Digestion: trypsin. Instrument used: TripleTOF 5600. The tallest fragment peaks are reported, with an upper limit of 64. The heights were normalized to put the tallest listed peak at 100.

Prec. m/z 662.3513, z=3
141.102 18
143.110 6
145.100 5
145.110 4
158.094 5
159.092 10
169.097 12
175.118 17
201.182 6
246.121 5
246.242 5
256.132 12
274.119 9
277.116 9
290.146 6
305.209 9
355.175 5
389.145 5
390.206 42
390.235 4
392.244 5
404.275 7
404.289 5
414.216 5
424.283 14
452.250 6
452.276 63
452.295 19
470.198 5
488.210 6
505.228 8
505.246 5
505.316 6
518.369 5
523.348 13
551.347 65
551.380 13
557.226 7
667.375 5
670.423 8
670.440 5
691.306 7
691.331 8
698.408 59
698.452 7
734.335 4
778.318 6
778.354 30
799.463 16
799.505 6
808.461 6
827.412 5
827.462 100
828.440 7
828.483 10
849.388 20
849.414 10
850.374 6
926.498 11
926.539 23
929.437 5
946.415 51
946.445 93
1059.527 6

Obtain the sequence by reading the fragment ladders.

The 3+ precursor at m/z 662.3513 corresponds to a neutral mass of 1984.032 Da.

y ladder from the C-terminus, baseline water + proton = 19.018:
y1 175.118: +156.100 = R
y3 390.206: +215.088 = a mass that would fit N + T, or Q + S
y4 505.228: +115.022 = D
y5 691.306: +186.078 = W
y6 778.354: +87.048 = S
y7 849.388: +71.034 = A
y8 946.445: +97.057 = P
y9 1059.527: +113.082 = L/I
Whole peptide (MH+) minus the last y ion: 925.51 = a stretch that the mass alone does not identify

Here is the b series, read from the N-terminus and starting from a proton (1.007):
b1 452.276: +451.269 = F with the terminal +304.21
b2 551.347: +99.071 = V
b3 698.408: +147.061 = F
b4 827.462: +129.054 = E
b5 926.539: +99.077 = V

That gives [iTRAQ8plex]-FVFEVLPASWD<215.088>R; these steps do not settle the rest. Leu and Ile weigh the same, so both are written L.

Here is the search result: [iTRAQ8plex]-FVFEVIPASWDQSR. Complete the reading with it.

215.088 Da is QS, whose residues add up to 215.091.
Calculated mass 1984.036 Da; observed 1984.032 Da.

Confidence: confident, 99%
Annotated peaks:
175.118 → y_1+
390.206 → y_3+
505.228 → y_4+
691.306 → y_5+
778.354 → y_6+
849.388 → y_7+
946.445 → y_8+
1059.527 → y_9+
452.276 → b_1+
551.347 → b_2+
698.408 → b_3+
827.462 → b_4+
926.539 → b_5+
158.094 → y_1-NH3+
488.210 → y_4-NH3+
424.283 → a_1+
523.348 → a_2+
670.423 → a_3+
799.463 → a_4+
141.102 → int. PA-CO
169.097 → int. PA
246.121 → int. SW-CO
274.119 → int. SW
277.116 → int. FE
389.145 → int. SWD
159.092 → W immonium
305.209 → tag ion